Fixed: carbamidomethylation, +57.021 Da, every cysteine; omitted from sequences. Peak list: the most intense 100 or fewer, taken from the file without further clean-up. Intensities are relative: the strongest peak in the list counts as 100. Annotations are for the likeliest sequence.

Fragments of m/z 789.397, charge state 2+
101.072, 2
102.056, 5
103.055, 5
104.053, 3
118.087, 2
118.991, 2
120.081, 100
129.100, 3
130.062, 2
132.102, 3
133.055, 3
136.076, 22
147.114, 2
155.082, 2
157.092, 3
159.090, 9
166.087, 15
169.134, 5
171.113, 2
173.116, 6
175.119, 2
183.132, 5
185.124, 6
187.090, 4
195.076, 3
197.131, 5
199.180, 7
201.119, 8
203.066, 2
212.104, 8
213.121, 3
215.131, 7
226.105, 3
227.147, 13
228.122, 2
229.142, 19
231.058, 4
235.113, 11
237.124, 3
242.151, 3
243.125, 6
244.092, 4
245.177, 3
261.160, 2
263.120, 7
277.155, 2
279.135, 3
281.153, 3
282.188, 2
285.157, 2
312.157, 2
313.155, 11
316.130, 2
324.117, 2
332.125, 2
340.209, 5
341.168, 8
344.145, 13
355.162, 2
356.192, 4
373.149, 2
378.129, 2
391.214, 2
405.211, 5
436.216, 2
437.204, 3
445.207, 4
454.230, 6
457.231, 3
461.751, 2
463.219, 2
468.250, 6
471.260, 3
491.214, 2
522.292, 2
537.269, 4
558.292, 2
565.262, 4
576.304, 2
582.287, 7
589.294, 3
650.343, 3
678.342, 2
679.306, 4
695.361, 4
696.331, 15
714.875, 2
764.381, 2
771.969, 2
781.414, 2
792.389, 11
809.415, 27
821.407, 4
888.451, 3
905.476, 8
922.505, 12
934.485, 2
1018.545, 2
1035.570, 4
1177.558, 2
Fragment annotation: 101.072 Imm-Q; 102.056 Imm-E; 120.081 Imm-F; 166.087 y(1); 195.076 b(2)-17; 212.104 b(2); 242.151 internal LQ; 313.155 y(2); 324.117 b(3)-17; 344.145 internal LDD; 356.192 internal LQN; 378.129 internal DDF; 436.216 b(4)-18; 437.204 b(4)-17; 454.230 b(4); 457.231 internal LLDD; 491.214 internal LDDF; 565.262 b(5)-17; 582.287 b(5); 679.306 b(6)-17; 696.331 b(6); 792.389 b(7)-17; 809.415 b(7); 905.476 b(8)-17; 922.505 b(8)
Ranking: {"NPELQNLLLDDFF": 0.99}
Elemental formula: C73H108N16O23; Calculated mass: 1576.7773 Da; Share of listed intensity explained: 47%; Cleavages seen: 8 of 12; From protein: 6-phosphogluconate dehydrogenase, decarboxylating (PGD, P52209); Location: 383-395; Species: Homo sapiens; Neutral mass: 1576.779 Da; Cleavage: one end was not made by the enzyme; Stretches of unproven order: N1-P2, E3-L4, L9-D11

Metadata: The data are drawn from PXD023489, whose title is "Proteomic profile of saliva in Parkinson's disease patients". This one is from Homo sapiens. Sample conditions: material: saliva. The peptides result from digestion with trypsin. Spectra were acquired on Q Exactive.